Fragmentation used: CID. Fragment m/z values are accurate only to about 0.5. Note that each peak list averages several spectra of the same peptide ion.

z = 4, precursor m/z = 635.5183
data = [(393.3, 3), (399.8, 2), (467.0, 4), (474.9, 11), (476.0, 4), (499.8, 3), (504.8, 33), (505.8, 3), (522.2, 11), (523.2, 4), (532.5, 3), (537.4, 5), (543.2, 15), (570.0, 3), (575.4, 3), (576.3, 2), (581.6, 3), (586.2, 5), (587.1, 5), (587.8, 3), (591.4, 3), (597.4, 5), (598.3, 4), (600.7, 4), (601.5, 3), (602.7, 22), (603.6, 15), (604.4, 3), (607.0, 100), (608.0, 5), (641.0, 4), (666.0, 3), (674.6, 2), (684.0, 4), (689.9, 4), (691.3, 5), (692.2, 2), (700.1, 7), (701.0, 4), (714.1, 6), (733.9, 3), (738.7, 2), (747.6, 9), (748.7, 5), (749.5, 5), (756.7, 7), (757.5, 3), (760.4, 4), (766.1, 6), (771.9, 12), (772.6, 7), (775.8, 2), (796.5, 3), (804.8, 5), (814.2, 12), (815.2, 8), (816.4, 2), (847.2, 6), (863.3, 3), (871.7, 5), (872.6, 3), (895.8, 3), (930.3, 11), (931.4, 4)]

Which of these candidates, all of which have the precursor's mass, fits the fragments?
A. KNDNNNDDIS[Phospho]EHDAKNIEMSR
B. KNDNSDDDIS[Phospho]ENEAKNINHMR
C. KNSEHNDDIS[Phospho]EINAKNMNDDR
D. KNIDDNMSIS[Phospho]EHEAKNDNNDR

Result: A, KNDNNNDDIS[Phospho]EHDAKNIEMSR. Matched b and y ion counts: 23 for A, 8 for B, 3 for C and 10 for D.

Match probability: 99%
Interpreted peaks: 504.8 [y13-H3PO4+++], 814.2 [y14-H3PO4++], 771.9 [y20-H3PO4+++], 474.9 [y8++], 930.3 [b8+], 522.2 [y4+], 747.6 [b13-H3PO4++], 586.2 [b5+], 523.2 [y4+ 13C]